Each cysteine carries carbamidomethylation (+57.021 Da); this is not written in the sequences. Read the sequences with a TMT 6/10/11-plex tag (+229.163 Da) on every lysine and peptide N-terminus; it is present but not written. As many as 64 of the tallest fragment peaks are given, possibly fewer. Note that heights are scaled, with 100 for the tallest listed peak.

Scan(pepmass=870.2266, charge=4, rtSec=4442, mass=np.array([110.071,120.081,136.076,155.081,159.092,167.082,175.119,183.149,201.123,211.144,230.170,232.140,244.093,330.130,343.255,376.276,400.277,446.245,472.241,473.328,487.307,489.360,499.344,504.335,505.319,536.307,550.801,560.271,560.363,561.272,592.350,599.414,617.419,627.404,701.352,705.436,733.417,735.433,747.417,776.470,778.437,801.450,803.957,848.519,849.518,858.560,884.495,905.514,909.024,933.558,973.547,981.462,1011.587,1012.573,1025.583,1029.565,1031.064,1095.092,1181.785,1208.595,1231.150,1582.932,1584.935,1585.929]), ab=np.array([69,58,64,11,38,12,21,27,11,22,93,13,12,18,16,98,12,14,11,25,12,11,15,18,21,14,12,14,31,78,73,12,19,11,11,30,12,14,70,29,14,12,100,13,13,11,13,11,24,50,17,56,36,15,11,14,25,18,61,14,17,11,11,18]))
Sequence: LSADYEKVELPLEDQVGDLEALSEK
ID confidence: 99%
Other possibilities: none
Chemical formula: C146[13C]12H256N31[15N]3O52; Intensity explained: 42%; From protein: A-kinase anchor protein 12 (Akap12, Q9WTQ5); Species: Mus musculus
Annotated peaks:
* 136.076 = immonium Y
* 230.170 = intact tag
* 343.255 = b1
* 376.276 = y1
* 473.328 = a3
* 487.307 = y2-H2O
* 505.319 = y2
* 592.350 = y3
* 705.436 = y4
* 747.417 = b9 2+
* 776.470 = y5
* 803.957 = b10 2+
* 905.514 = y6
* 909.024 = b12 2+
* 973.547 = b13 2+
* 1031.064 = b14 2+
* 1095.092 = b15 2+

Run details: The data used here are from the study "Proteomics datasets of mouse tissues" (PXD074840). Sample source (organism): Mus musculus. Sample details: strain: C57BL/6N; sex: male and female mixed in TMT set. Proteins were subjected to digestion with trypsin. Spectra from Orbitrap Exploris 240, fragmentation method HCD.